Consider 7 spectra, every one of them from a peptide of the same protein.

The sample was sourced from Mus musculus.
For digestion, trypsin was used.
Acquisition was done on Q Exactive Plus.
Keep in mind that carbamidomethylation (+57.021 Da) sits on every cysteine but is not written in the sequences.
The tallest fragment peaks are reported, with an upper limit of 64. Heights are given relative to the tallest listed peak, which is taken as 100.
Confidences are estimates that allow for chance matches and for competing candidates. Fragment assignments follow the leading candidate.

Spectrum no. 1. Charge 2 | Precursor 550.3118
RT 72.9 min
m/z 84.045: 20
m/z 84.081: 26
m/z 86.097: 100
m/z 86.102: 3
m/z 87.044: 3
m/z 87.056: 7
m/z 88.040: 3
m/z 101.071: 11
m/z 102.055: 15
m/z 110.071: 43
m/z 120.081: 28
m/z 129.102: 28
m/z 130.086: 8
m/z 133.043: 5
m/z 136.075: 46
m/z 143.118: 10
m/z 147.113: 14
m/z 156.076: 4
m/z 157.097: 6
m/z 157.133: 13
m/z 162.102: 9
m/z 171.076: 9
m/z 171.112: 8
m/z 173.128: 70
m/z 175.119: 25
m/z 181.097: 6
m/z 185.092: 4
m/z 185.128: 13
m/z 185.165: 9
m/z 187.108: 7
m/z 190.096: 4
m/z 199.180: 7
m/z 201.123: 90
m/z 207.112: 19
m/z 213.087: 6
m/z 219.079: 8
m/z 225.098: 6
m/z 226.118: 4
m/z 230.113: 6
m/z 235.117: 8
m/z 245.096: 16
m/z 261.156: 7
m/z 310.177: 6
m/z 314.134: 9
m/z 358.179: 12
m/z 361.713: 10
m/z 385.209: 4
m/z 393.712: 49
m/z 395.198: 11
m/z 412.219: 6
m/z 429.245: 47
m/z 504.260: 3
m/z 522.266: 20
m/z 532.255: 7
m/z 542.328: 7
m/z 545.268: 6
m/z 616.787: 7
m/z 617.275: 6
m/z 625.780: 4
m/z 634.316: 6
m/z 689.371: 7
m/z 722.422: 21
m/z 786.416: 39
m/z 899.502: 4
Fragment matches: 86.10 imm L/I, 201.12 b(2), 173.13 a(2), 393.71 y(7)++, 429.25 y(4), 786.42 y(7), 129.10 y(1)-H2O, 84.08 imm K-NH3, 722.42 y(7)-CH4SO, 245.10 int(PM(+15.99)), 147.11 y(1), 358.18 int(IPM(+15.99)), 361.71 y(7)-CH4SO++, 130.09 y(1)-NH3, 87.06 imm N, 542.33 y(5), 261.16 y(2), 412.22 y(4)-NH3, 899.50 y(8)
Putative peptide: TVIPM(+15.99)IPANK
How sure: firm
Not ruled out: none in contention

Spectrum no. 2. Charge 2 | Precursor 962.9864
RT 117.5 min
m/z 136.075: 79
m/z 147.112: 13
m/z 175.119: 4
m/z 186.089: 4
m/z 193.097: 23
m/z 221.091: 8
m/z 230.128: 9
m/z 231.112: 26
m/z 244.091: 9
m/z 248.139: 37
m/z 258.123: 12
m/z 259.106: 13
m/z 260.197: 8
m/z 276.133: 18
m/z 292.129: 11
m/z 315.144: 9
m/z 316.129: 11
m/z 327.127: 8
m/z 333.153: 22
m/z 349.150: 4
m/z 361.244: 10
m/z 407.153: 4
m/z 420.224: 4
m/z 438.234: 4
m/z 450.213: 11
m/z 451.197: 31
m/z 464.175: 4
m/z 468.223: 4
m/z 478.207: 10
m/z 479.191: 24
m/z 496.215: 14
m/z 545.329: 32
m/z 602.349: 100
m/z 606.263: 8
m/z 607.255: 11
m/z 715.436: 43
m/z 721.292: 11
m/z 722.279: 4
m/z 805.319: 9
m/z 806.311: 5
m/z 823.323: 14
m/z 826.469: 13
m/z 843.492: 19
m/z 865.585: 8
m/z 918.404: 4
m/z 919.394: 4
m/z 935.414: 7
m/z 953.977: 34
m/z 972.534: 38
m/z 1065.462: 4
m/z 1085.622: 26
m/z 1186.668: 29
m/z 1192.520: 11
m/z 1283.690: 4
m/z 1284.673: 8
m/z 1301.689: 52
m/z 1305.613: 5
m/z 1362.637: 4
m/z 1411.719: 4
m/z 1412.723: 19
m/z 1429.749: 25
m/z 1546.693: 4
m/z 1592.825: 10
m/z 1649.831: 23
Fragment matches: 602.35 y(6), 136.08 imm Y, 1301.69 y(12), 715.44 y(7), 972.53 y(9), 248.14 a(2), 953.98 parent-H2O++, 545.33 y(5), 1186.67 y(11), 1085.62 y(10), 1429.75 y(13), 479.19 b(4)-NH3, 193.10 int(GY-CO), 1649.83 y(15), 333.15 b(3), 1412.72 y(13)-NH3, 843.49 y(8), 276.13 b(2), 496.22 b(4), 823.32 b(7)-NH3, 826.47 y(8)-NH3, 259.11 b(2)-NH3, 147.11 y(1), 258.12 b(2)-H2O, 316.13 b(3)-NH3, 292.13 int(YQ), 607.26 b(5)-NH3, 721.29 b(6)-H2O, 1192.52 b(10)-H2O, 478.21 b(4)-H2O, 361.24 y(3), 1592.83 y(14), 244.09 int(QD), 315.14 b(3)-H2O, 606.26 b(5)-H2O, 221.09 int(GY), 1284.67 y(12)-NH3, 260.20 y(2), 935.41 b(8)-H2O, 1305.61 b(11)-H2O, 1362.64 b(12)-H2O, 722.28 b(6)-NH3, 468.22 a(4), 1283.69 y(12)-H2O, 464.18 int(GYQD), 1065.46 b(9)-NH3, 349.15 int(GYQ), 1546.69 b(14)-H2O, 407.15 int(YQD)
Putative peptide: QFGYQDTLEQLGPSTIK
How sure: firm
Not ruled out: none in contention

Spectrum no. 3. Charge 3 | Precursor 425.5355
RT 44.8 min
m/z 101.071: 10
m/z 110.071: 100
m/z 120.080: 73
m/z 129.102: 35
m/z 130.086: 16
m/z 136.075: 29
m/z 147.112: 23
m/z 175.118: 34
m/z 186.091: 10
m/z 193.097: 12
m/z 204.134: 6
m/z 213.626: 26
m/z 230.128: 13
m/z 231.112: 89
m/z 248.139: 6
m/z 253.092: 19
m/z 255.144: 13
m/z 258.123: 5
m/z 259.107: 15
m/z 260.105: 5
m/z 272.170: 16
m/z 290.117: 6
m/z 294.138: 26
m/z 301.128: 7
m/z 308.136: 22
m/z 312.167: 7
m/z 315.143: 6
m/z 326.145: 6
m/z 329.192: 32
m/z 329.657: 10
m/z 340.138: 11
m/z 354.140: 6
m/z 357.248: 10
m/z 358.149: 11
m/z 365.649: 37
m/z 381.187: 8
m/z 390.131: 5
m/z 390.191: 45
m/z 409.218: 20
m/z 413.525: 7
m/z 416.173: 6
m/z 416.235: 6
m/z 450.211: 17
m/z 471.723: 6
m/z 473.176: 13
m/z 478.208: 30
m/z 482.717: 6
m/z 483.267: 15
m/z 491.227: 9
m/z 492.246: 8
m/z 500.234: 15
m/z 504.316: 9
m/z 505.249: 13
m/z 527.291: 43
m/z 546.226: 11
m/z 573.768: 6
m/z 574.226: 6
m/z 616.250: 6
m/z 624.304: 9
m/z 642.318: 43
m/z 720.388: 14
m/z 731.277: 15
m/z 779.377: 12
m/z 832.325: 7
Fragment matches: 110.07 imm H, 120.08 imm F, 390.19 y(7)++, 527.29 y(5), 642.32 y(6), 365.65 b(6)-H2O++, 175.12 y(1), 329.19 y(3), 478.21 b(4)-H2O, 136.08 imm Y, 213.63 y(4)++, 308.14 b(5)-H2O++, 409.22 y(4)-NH3, 253.09 int(HD), 272.17 y(2), 259.11 b(2)-NH3, 500.23 y(9)++, 731.28 b(6)-NH3, 473.18 int(GYHD), 255.14 y(2)-NH3, 779.38 y(7), 358.15 int(GYH), 101.07 a(1), 491.23 y(9)-H2O++, 624.30 y(6)-H2O, 381.19 y(7)-H2O++, 312.17 y(3)-NH3, 832.33 b(7)-NH3, 301.13 int(YH), 315.14 b(3)-H2O, 616.25 b(5)-NH3, 354.14 int(HDT), 416.17 b(7)-H2O++, 248.14 a(2), 471.72 y(8)++, 573.77 y(10)++, 258.12 b(2)-H2O
Putative peptide: QFGYHDTPGPR
How sure: firm
Not ruled out: none in contention
Apparently also in the isolation window: KTDFPIK/2 at m/z 424.75, with 147.11 y(1), 357.25 y(3), 492.25 b(4), 504.32 y(4), 720.39 y(6)

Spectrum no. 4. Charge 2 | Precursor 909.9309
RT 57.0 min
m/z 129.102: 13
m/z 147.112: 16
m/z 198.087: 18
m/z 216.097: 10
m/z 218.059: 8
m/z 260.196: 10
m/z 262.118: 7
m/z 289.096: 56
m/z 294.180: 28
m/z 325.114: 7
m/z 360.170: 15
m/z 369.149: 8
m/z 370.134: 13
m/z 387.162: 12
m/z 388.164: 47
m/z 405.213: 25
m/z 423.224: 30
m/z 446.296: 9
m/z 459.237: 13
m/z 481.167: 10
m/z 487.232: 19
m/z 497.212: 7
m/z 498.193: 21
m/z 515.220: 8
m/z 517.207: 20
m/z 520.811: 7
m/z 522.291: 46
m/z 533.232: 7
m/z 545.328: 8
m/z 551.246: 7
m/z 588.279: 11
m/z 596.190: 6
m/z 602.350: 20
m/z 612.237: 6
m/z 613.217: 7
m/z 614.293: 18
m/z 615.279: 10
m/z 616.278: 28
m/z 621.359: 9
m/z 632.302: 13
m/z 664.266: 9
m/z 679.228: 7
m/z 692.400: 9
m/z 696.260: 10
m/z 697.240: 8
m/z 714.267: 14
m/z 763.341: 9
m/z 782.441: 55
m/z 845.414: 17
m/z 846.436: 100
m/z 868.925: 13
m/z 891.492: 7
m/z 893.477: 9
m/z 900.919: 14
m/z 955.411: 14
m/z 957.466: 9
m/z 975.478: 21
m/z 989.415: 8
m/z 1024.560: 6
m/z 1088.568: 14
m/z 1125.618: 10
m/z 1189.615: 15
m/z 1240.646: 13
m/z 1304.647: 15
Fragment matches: 846.44 y(8), 782.44 y(8)-CH4SO, 975.48 y(9), 498.19 b(5)-NH3, 602.35 y(6), 198.09 b(2)-H2O, 147.11 y(1), 1189.62 y(11), 1304.65 y(12), 900.92 parent-H2O++, 955.41 b(9)-H2O, 714.27 b(7)-NH3, 1088.57 y(10), 370.13 b(4)-NH3, 129.10 y(1)-H2O, 1240.65 y(12)-CH4SO, 387.16 b(4), 260.20 y(2), 1125.62 y(11)-CH4SO, 216.10 b(2), 957.47 y(9)-H2O, 515.22 b(5), 545.33 y(5), 369.15 b(4)-H2O, 613.22 b(6)-NH3, 497.21 b(5)-H2O, 1024.56 y(10)-CH4SO, 612.24 b(6)-H2O
Putative peptide: QSGNQDTLEPM(+15.99)GPSTIK
How sure: firm
Not ruled out: none in contention

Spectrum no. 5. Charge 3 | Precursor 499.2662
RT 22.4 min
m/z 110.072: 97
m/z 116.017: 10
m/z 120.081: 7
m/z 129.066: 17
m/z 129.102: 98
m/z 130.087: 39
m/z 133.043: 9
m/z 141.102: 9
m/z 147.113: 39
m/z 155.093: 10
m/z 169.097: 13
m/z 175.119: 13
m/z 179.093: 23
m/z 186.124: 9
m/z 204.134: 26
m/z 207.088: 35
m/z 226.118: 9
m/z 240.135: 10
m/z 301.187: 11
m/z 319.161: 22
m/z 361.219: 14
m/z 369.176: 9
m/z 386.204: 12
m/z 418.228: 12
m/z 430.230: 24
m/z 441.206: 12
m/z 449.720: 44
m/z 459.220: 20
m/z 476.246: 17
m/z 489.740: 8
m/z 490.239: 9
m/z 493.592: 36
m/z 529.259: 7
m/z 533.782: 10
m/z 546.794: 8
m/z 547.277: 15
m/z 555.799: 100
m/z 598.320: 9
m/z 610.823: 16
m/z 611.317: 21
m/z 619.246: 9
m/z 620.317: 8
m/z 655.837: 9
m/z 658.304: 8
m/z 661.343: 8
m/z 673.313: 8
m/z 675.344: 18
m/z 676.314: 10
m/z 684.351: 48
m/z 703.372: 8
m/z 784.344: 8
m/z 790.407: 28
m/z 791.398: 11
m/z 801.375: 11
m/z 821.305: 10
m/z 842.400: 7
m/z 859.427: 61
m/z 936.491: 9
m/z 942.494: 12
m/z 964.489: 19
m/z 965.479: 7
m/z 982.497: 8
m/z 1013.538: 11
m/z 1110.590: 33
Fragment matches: 555.80 y(11)++, 129.10 y(1)-H2O, 684.35 y(14)++, 130.09 y(1)-NH3, 147.11 y(1), 493.59 parent-NH3+++, 1110.59 y(11), 430.23 y(4), 611.32 y(12)-H2O++, 675.34 b(14)++, 129.07 int(GA), 610.82 b(13)++, 169.10 b(2)-NH3, 386.20 b(4), 942.49 y(9), 1013.54 y(10), 533.78 b(11)++, 240.14 b(3)-NH3, 369.18 b(4)-NH3, 226.12 int(APG), 186.12 b(2), 655.84 y(13)++, 598.32 y(6), 620.32 y(12)++, 546.79 y(11)-H2O++, 120.08 b(3)-H2O++
Putative peptide: KGAEPASTRPAPGEK
How sure: firm
Not ruled out: none in contention
Apparently also in the isolation window: KGTGDCSDEEVDGK/3 at m/z 499.54, with 204.13 y(2), 319.16 y(3), 418.23 y(4), 459.22 b(5), 676.31 y(6), 821.31 b(8)

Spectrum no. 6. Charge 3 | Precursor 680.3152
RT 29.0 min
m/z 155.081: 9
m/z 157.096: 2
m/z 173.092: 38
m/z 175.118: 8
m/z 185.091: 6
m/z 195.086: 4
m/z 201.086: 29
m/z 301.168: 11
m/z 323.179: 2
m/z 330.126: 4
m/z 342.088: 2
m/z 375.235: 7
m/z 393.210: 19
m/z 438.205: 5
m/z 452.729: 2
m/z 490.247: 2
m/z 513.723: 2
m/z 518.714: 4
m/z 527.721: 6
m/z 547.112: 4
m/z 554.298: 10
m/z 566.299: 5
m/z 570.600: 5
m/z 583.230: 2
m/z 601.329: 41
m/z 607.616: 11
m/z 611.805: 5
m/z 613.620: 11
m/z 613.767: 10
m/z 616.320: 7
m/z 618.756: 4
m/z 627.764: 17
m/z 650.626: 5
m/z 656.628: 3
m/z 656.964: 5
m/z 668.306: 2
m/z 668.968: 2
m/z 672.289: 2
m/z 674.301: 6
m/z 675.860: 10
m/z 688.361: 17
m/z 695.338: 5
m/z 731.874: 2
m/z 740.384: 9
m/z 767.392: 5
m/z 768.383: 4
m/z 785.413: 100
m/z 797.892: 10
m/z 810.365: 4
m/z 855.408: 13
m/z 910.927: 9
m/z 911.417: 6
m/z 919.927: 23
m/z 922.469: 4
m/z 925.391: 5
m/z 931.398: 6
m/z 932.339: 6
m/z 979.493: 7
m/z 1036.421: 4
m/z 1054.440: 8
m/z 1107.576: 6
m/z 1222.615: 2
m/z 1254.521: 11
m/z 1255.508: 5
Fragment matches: 785.41 y(7), 601.33 y(5), 173.09 a(2), 201.09 b(2), 919.93 y(16)++, 393.21 y(7)++, 688.36 y(6), 627.76 b(11)++, 855.41 y(15)++, 301.17 y(5)++, 613.62 y(16)+++, 1254.52 b(11), 797.89 y(14)++, 554.30 y(10)++, 675.86 y(12)++, 740.38 y(13)++, 910.93 y(16)-H2O++, 175.12 y(1), 375.24 y(3), 979.49 y(9), 1107.58 y(10), 185.09 int(PS), 932.34 b(8), 911.42 y(16)-NH3++, 611.81 y(11)++, 438.21 int(DKGH), 768.38 y(7)-NH3, 618.76 b(11)-H2O++, 195.09 int(GH), 922.47 y(8), 330.13 b(3), 490.25 y(9)++, 157.10 int(PS-CO), 1222.62 y(11), 731.87 y(13)-NH3++, 323.18 int(KGH), 452.73 y(8)-H2O++
Putative peptide: AEEDDEKDKGHPSPEISR
How sure: firm
Not ruled out: none in contention

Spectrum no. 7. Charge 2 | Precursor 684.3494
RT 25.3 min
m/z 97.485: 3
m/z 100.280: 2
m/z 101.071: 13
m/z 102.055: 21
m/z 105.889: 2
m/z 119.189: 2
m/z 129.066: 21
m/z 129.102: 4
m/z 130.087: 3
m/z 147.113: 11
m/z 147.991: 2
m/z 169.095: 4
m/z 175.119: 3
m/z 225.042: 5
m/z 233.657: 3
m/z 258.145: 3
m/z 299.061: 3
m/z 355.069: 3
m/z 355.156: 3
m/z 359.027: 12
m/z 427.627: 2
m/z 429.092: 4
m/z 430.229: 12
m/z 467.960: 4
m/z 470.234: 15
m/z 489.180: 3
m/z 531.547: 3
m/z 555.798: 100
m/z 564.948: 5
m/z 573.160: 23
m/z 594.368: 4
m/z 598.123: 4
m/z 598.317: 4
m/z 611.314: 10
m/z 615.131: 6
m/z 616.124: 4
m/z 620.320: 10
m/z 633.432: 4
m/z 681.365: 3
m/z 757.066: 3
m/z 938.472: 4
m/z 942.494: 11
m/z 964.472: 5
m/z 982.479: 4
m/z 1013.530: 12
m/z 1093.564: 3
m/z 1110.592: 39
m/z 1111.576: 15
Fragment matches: 555.80 y(11)++, 1110.59 y(11), 129.07 b(2), 102.06 imm E, 101.07 a(2), 430.23 y(4), 1013.53 y(10), 147.11 y(1), 942.49 y(9), 611.31 y(12)-H2O++, 620.32 y(12)++, 129.10 y(1)-H2O, 169.10 int(PA), 598.32 y(6), 938.47 b(10), 355.16 b(4), 130.09 y(1)-NH3, 1093.56 y(11)-NH3, 258.15 y(2)-H2O
Putative peptide: GAEPASTRPAPGEK
How sure: firm
Not ruled out: none in contention

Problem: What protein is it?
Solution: Zinc finger and SCAN domain-containing protein 21 (Zscan21, Q07231).

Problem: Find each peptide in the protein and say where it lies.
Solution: QSGNQDTLEPMGPSTIK (49-65), QFGYQDTLEQLGPSTIK (88-104), AEEDDEKDKGHPSPEISR (105-122), QFGYHDTPGPR (127-137), TVIPMIPANK (304-313), KGAEPASTRPAPGEK (343-357), GAEPASTRPAPGEK (344-357).

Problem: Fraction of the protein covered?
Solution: Of 555 residues, they cover 88 (16%).